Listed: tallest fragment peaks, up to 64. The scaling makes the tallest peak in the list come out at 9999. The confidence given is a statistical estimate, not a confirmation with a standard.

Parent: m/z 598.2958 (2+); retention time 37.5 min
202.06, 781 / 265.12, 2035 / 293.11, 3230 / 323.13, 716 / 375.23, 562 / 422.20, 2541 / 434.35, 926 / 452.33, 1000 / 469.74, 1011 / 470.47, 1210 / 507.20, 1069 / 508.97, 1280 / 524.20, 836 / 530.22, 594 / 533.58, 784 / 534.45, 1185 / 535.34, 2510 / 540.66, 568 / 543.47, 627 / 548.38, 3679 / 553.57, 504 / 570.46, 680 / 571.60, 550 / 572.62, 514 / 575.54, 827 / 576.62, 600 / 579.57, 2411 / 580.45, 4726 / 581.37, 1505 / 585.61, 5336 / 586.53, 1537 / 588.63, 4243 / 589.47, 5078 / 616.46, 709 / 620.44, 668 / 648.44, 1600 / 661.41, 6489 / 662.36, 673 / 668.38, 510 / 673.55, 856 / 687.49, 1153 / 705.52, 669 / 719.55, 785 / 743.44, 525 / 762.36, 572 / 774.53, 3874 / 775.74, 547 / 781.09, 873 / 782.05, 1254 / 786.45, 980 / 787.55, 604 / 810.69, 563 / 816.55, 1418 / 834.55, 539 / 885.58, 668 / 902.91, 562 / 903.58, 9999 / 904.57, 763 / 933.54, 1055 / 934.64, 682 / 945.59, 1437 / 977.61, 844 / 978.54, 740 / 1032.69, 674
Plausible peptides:
#1 YEEILNTDAK 0.99
Calculated mass: 1194.5768 Da | Intensity explained: 48% | Bond coverage: 7 of 9 | Protein match: 1,4-alpha-glucan branching enzyme (SAMN02745229_00033, A0A1M5PM82) | Residues: 661-670
What each peak is:
- 265.12: a2
- 293.11: b2
- 422.20: b3
- 434.35: y4
- 452.33: y8²⁺
- 535.34: b4
- 548.38: y5
- 589.47: precursor-H2O²⁺
- 620.44: a5
- 648.44: b5
- 661.41: y6
- 662.36: y6+i
- 762.36: b6
- 774.53: y7
- 885.58: y8-H2O
- 903.58: y8
- 904.57: y8+i
- 978.54: b8
- 1032.69: y9

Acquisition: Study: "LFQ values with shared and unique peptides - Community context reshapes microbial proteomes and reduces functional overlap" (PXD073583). Sample conditions: medium: YCFA medium. The proteins had been digested by trypsin. The peptide ions were fragmented by CID. Fragment tolerance: 0.5 m/z.